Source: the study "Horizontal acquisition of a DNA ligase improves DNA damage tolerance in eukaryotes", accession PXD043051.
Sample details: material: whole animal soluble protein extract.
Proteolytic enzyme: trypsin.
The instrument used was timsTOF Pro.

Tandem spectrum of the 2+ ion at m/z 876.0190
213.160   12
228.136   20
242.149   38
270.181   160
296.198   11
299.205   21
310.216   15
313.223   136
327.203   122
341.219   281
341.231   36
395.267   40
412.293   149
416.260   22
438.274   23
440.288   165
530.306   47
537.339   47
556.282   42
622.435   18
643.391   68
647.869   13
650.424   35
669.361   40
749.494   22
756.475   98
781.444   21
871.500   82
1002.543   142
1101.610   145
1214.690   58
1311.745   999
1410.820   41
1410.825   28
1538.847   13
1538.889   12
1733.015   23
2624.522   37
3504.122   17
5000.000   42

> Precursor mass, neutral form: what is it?
The neutral mass is 1750.023 Da, from (m/z − 1.00728) × 2.

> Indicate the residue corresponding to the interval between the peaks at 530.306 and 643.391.
Peak-to-peak difference 113.085; matches leucine or isoleucine (L/I), residue mass 113.084.

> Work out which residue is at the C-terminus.
Arginine (R)

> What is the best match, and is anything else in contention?
VIGAVPIVMDILNLQR, near certain

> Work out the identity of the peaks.
* 1311.745 = y11
* 341.219 = b4
* 440.288 = b5
* 270.181 = b3
* 412.293 = a5
* 1101.610 = y9
* 1002.543 = y8
* 313.223 = a4
* 756.475 = y6
* 871.500 = y7
* 643.391 = y5
* 1214.690 = y10
* 530.306 = y4
* 537.339 = b6
* 556.282 = internal-PIVMD
* 1410.820 = y12
* 669.361 = internal-PIVMDI
* 242.149 = internal-LQ
* 650.424 = b7
* 416.260 = y3
* 749.494 = b8
* 228.136 = internal-LN
* 647.869 = y11-17^2+
* 1538.889 = y14
* 213.160 = b2

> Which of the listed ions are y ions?
y3, y4, y5, y6, y7, y8, y9, y10, y11, y12 and y14.